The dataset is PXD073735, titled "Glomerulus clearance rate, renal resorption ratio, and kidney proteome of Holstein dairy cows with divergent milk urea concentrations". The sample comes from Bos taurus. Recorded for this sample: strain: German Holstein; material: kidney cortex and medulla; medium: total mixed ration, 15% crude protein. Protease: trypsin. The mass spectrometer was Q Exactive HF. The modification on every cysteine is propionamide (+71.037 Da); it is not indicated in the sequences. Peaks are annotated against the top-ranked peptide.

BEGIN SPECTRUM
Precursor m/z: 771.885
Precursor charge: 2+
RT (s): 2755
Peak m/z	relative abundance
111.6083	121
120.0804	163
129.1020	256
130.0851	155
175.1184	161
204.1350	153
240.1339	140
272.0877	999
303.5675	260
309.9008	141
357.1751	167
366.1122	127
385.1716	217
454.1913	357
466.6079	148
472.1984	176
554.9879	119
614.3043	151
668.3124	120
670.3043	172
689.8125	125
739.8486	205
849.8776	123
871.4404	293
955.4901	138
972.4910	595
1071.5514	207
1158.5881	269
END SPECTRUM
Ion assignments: 204.1350 y2 | 614.3043 y5 | 871.4404 y8 | 972.4910 y9 | 1071.5514 y10 | 1158.5881 y11 | 272.0877 b3 | 385.1716 b4 | 472.1984 b5 | 129.1020 y1-H2O | 130.0851 y1-NH3 | 454.1913 b5-H2O | 689.8125 b14-H2O++ | 357.1751 a4
Leading candidate: (fo)-GEGLSVTGTVCHVGK (90%)
Modifications: formylation on the N-terminus | Calculated monoisotopic mass: 1541.7508 Da | Share of listed intensity explained: 66% | Protein: Dehydrogenase/reductase SDR family member 4 (DHRS4, Q8SPU8) | Precursor neutral mass: 1541.755 Da | Order not fixed by the main ion series: G1-G3, G8-V10, C11-V13, G14-K15